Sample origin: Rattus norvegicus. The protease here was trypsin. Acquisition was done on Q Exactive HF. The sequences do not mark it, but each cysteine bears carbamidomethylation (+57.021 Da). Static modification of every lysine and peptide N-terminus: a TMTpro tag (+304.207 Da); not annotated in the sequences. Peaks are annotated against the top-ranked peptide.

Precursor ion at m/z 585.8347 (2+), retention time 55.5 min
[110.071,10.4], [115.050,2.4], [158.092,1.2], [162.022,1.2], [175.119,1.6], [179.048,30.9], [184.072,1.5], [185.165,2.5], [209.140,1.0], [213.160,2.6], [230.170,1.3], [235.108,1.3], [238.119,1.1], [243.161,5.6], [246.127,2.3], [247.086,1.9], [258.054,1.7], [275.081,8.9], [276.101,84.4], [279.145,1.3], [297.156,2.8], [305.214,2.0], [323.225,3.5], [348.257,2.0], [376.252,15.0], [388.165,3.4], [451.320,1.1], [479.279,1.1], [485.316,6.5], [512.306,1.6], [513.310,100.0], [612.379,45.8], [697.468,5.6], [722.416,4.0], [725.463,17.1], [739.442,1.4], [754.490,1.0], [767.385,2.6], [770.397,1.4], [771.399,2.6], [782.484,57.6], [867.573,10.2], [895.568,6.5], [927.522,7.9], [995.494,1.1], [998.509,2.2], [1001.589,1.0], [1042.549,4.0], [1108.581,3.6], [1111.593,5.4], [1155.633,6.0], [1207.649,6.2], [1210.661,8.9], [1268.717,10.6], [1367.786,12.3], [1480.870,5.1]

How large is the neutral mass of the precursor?
Neutral mass: 1169.655 Da; formula: (m/z − 1.00728) × 2.

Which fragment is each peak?
y(1) +C: 179.048
y(2) +P: 276.101
b(1) +A: 376.252
b(2) +H: 513.310
b(3) +V: 612.379
b(4) +I: 725.463
b(5) +G: 782.484
b(6) +I: 895.568
a(1): 348.257
a(2): 485.316
a(4): 697.468
a(5): 754.490
a(6): 867.573
internal VI-CO: 185.165
internal VI: 213.160
imm. H: 110.071
cleaved tag: 305.214

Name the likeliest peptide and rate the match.
1) AHVIGIPC, probability 99%